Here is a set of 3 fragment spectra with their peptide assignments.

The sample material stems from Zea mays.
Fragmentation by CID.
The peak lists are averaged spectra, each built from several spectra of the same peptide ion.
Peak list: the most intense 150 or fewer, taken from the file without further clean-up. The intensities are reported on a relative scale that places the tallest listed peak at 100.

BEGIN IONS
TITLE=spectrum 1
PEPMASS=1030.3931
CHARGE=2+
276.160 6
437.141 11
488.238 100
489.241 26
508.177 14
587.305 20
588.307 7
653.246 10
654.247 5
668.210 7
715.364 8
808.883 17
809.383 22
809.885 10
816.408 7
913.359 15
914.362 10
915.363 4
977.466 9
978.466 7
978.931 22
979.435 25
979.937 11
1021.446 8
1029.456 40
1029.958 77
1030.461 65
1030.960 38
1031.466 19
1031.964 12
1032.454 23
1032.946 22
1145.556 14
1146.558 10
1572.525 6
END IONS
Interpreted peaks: y4 at 488.238 | y4 isotope at 489.241 | y5 at 587.305 | b4 at 508.177 | b3 at 437.141 | y6 at 715.364 | y5 isotope at 588.307 | b5 at 668.210 | y7 at 816.408 | b13 at 1572.525 | y2 at 276.160
Candidates: {"[Acetyl]-SC[Carbamidomethyl]FAC[Carbamidomethyl]C[Carbamidomethyl]GDEDTQVPDTR": 0.99}

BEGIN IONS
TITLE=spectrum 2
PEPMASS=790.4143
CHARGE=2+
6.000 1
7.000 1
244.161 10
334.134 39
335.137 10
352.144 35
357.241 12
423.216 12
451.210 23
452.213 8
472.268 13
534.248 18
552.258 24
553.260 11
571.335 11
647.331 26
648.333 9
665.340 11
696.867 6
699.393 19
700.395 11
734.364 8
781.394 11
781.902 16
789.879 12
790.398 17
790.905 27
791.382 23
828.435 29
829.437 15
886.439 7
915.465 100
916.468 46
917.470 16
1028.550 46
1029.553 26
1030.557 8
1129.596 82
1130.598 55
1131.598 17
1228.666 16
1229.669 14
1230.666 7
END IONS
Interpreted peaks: y8 at 915.465 | y10 at 1129.596 | y10 isotope at 1130.598 | y8 isotope at 916.468 | y9 at 1028.550 | b3-H2O at 334.134 | b3 at 352.144 | y7 at 828.435 | parent²⁺ isotope at 790.905 | y9 isotope at 1029.553 | b6-H2O at 647.331 | b5 at 552.258 | b4 at 451.210 | y6 at 699.393 | b5-H2O at 534.248 | parent²⁺ at 790.398 | y10 2nd isotope at 1131.598 | y8 2nd isotope at 917.470 | parent-H2O²⁺ isotope at 781.902 | y11 at 1228.666 | y7 isotope at 829.437 | y11 isotope at 1229.669 | y4 at 472.268 | y3 at 357.241 | a4 at 423.216 | y5 at 571.335 | b6 at 665.340 | b5 isotope at 553.260 | parent-H2O²⁺ at 781.394 | y6 isotope at 700.395 | b3-H2O isotope at 335.137 | y2 at 244.161 | b6-H2O isotope at 648.333 | b4 isotope at 452.213 | y9 2nd isotope at 1030.557 | b7-H2O at 734.364 | y11 2nd isotope at 1230.666
Candidates: {"STYVTLSEQVDLPK": 0.99}

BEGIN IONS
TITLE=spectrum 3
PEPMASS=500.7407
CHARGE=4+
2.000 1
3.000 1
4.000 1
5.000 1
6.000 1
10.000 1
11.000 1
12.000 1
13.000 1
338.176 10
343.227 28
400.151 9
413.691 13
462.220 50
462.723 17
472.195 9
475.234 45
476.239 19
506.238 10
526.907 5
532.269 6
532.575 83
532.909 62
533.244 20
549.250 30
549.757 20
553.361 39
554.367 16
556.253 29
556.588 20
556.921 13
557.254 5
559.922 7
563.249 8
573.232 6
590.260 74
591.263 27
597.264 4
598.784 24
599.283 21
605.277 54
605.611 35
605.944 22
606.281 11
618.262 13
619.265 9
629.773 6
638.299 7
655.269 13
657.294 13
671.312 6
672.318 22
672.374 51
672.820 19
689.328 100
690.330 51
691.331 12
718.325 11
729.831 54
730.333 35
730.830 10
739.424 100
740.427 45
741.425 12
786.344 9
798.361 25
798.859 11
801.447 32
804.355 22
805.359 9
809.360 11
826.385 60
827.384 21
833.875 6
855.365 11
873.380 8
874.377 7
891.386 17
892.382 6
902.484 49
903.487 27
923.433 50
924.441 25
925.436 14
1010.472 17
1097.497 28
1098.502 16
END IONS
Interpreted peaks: y5 at 689.328 | y13³⁺ at 532.575 | y4 at 590.260 | y13³⁺ isotope at 532.909 | y6 at 826.385 | y12²⁺ at 729.831 | y15³⁺ at 605.277 | y5 isotope at 690.330 | y7 at 923.433 | y7²⁺ at 462.220 | y3 at 475.234 | y12²⁺ isotope at 730.333 | y15³⁺ isotope at 605.611 | y9²⁺ at 549.250 | y14³⁺ at 556.253 | y9 at 1097.497 | y4 isotope at 591.263 | y13²⁺ at 798.361 | y7 isotope at 924.441 | y10²⁺ at 598.784 | b7 at 804.355 | y11²⁺ at 672.318 | y15³⁺ 2nd isotope at 605.944 | y10²⁺ isotope at 599.283 | y6 isotope at 827.384 | y13³⁺ 2nd isotope at 533.244 | y14³⁺ isotope at 556.588 | y9²⁺ isotope at 549.757 | y11²⁺ isotope at 672.820 | y3 isotope at 476.239 | y7²⁺ isotope at 462.723 | y8 at 1010.472 | y9 isotope at 1098.502 | y7 2nd isotope at 925.436 | b6 at 657.294 | y6²⁺ at 413.691 | y14³⁺ 2nd isotope at 556.921 | y5 2nd isotope at 691.331 | y15³⁺ 3rd isotope at 606.281 | y6-NH3 at 809.360 | y13²⁺ isotope at 798.859 | y12²⁺ 2nd isotope at 730.830 | y2 at 338.176 | b7 isotope at 805.359 | internal HDF at 400.151 | b7-H2O at 786.344 | y16³⁺ at 638.299 | y5-H2O at 671.312 | y14²⁺ at 833.875 | y4-NH3 at 573.232 | y14³⁺ 3rd isotope at 557.254
Candidates: {"SVFAHDFVSSPHVDHYR": 0.99}